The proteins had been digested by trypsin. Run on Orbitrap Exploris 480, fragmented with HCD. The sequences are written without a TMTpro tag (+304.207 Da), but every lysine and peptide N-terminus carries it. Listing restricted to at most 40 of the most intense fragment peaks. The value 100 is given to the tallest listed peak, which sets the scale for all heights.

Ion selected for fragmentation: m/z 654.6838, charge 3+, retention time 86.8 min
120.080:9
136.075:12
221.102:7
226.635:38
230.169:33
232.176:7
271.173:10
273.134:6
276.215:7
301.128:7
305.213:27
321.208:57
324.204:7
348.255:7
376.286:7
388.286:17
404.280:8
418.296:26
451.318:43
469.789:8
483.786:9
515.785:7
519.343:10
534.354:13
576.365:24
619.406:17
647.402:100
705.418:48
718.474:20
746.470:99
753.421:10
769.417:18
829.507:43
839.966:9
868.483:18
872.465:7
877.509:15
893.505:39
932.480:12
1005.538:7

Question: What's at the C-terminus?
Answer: Residue: lysine (K).

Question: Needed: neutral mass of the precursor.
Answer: Computed: 1961.030 Da. Method: (m/z − 1.00728) × 3.

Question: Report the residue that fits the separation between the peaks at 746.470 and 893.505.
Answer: The gap is 147.035, which matches methionine (M) with oxidation, residue mass 147.035.

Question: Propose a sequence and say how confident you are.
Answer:
1) LTGAVM(ox)HYGNM(ox)K, confident

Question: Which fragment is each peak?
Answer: 136.075 -> imm. Y, 273.134 -> HY-CO internal, 301.128 -> HY internal, 305.213 -> intact tag, 418.296 -> b1+, 451.318 -> y1+, 515.785 -> b7++, 519.343 -> b2+, 534.354 -> y2-CH4SO+, 576.365 -> b3+, 619.406 -> a4+, 647.402 -> b4+, 705.418 -> y4-CH4SO+, 718.474 -> a5+, 746.470 -> b5+, 769.417 -> y4+, 829.507 -> b6-CH4SO+, 868.483 -> y5-CH4SO+, 893.505 -> b6+, 932.480 -> y5+, 1005.538 -> y6-CH4SO+